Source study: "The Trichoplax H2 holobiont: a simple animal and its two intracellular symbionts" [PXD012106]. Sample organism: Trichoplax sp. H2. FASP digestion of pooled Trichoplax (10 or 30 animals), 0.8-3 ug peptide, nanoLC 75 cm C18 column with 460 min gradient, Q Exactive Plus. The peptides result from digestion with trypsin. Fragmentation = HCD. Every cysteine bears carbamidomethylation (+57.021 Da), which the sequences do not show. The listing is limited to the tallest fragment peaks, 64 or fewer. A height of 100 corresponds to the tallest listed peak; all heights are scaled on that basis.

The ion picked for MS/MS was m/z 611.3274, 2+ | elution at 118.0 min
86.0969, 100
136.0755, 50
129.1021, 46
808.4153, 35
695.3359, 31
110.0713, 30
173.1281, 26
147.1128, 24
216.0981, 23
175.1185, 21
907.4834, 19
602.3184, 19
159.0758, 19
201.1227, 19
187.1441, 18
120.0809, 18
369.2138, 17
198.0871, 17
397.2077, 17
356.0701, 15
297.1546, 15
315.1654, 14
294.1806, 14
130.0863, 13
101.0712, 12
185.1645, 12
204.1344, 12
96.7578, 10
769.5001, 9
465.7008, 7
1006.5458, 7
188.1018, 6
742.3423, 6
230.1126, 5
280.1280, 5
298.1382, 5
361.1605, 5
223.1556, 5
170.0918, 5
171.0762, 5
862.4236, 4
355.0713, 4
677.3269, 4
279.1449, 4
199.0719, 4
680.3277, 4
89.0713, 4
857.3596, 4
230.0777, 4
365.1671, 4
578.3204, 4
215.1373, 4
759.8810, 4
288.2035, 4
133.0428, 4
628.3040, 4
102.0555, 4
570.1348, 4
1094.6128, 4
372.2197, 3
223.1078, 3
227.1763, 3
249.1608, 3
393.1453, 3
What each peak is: 147.1128: y1 +K | 294.1806: y2 +F | 695.3359: y6 | 808.4153: y7 +I | 907.4834: y8 +V | 1006.5458: y9 +V | 216.0981: b2 +QS | 315.1654: b3 +V | 129.1021: y1-H2O | 130.0863: y1-NH3 | 677.3269: y6-H2O | 198.0871: b2-H2O | 199.0719: b2-NH3 | 297.1546: b3-H2O | 298.1382: b3-NH3 | 397.2077: b4-NH3 | 101.0712: a1 | 188.1018: a2 | 602.3184: precursor-H2O++ | 159.0758: int. GT | 86.0969: imm. L/I | 102.0555: imm. E | 120.0809: imm. F
Likeliest peptide: QSVVIENGTFK (very high, 99%)
Molecular formula: C54H88N14O18 | Theoretical neutral mass: 1220.6401 Da | Intensity explained: 56% | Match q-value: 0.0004 | Observed mass: 1220.640 Da | Order taken from the database: Q1-S2, E6-T9